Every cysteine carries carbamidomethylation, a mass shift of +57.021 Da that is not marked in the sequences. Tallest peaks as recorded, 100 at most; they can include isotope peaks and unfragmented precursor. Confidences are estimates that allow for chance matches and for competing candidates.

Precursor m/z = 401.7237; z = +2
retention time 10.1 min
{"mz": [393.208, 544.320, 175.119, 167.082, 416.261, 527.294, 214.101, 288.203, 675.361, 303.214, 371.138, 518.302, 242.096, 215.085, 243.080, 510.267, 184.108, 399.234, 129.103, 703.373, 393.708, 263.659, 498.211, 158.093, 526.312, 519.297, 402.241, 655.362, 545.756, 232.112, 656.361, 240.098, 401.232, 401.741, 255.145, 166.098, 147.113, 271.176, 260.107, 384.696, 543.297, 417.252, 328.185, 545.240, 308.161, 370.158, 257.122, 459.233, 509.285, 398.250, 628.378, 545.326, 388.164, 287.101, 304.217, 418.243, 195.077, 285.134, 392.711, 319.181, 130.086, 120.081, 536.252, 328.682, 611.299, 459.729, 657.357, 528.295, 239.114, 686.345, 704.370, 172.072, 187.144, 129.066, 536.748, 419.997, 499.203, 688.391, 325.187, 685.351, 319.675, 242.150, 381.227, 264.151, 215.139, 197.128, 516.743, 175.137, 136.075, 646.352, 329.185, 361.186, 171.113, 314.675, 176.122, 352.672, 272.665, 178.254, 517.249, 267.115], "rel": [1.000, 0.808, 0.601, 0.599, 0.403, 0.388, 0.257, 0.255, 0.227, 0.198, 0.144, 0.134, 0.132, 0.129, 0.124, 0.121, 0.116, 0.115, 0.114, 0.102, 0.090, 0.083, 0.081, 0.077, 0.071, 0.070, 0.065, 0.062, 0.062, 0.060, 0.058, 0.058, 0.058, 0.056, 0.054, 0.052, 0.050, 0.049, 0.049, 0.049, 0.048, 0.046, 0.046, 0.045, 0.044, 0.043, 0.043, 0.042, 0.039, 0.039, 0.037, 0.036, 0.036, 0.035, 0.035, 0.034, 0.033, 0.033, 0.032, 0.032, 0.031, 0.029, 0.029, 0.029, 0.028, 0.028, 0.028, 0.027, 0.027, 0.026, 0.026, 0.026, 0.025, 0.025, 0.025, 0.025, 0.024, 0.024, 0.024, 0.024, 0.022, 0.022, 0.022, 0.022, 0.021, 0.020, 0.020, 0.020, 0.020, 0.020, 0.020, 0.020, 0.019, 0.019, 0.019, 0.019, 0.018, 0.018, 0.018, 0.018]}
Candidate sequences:
* VGK[Carbamyl]AEQK (prob. 0.45)
* VTADQLR (prob. 0.15)
* another sequence or form (prob. 0.40)
Measured neutral mass: 801.433 Da
Assignments, assuming the first: y1+ +K = 147.113, y5+ = 646.352, y6+ +G = 703.373, b4+ = 399.234, y1-NH3+ = 130.086, y5-H2O++ = 314.675, y6-H2O+ = 685.351, y6-NH3+ = 686.345, b4-H2O+ = 381.227, b5-H2O+ = 510.267, a2+ = 129.103, prec-NH3++ = 393.208, prec-NH3++ isotope = 393.708

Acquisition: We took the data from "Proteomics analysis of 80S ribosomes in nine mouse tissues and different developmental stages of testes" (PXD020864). The sample originates from Mus musculus. The sample: material: kidney; time: adult; extract: 80S ribosome (monosome) proteins. Digestion: trypsin. Acquisition details: instrument Orbitrap Fusion Lumos, fragmentation HCD.